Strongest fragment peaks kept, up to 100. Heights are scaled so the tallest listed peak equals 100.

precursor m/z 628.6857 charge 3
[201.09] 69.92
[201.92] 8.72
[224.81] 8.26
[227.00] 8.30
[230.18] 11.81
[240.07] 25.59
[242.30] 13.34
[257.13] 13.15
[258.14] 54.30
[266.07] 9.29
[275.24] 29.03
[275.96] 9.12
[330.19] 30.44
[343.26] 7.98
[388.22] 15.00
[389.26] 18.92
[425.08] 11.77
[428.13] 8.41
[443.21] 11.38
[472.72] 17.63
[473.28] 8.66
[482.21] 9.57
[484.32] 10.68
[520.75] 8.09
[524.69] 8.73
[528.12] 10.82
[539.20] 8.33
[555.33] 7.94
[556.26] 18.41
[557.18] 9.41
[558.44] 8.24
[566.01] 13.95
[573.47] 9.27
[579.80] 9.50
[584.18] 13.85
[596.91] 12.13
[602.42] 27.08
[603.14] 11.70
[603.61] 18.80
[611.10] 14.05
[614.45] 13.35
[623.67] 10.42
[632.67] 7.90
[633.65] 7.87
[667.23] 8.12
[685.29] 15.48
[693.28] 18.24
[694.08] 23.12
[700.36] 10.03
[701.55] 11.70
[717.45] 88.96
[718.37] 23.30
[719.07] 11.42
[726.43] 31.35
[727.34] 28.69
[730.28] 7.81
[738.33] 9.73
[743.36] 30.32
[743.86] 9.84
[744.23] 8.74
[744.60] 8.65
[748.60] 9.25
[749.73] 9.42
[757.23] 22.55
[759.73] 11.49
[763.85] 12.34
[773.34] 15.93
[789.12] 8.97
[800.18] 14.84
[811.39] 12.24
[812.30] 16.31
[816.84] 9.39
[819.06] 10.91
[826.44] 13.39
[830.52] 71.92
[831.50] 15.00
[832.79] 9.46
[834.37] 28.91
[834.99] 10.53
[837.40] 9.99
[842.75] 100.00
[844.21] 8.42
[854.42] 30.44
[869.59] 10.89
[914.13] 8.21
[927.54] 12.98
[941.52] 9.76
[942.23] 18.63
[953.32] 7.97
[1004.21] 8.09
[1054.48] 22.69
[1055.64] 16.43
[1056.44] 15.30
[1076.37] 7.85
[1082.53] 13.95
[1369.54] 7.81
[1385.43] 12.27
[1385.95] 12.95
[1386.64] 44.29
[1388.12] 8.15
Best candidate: SLGLKPSQDQLDTLIQK
Conf.: near certain, 99%
Modifications: none; Formula: C82H142N22O28; Share of listed intensity explained: 35%; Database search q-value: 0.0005; Organism: Arabidopsis thaliana; Neutral mass: 1883.035 Da; Order not shown by the fragments: S1-L2, L4-Q8, D9-Q10, T13-L14
Annotated peaks:
201.09 → b2
230.18 → a3
258.14 → b3
275.24 → y2
343.26 → a4
388.22 → y3
484.32 → y4-NH3
602.42 → y5
632.67 → b12-H2O^2
717.45 → y6
718.37 → y6 M+1
811.39 → b8
830.52 → y7
831.50 → y7 M+1
842.75 → y15^2
869.59 → b16^2
1054.48 → b10
1055.64 → b10 M+1

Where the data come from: The biological material was derived from Arabidopsis thaliana. Proteins were cut into peptides with trypsin. Fragmentation by HCD; spectra measured on Orbitrap Fusion. Expect fragment mass errors of up to 0.5 m/z.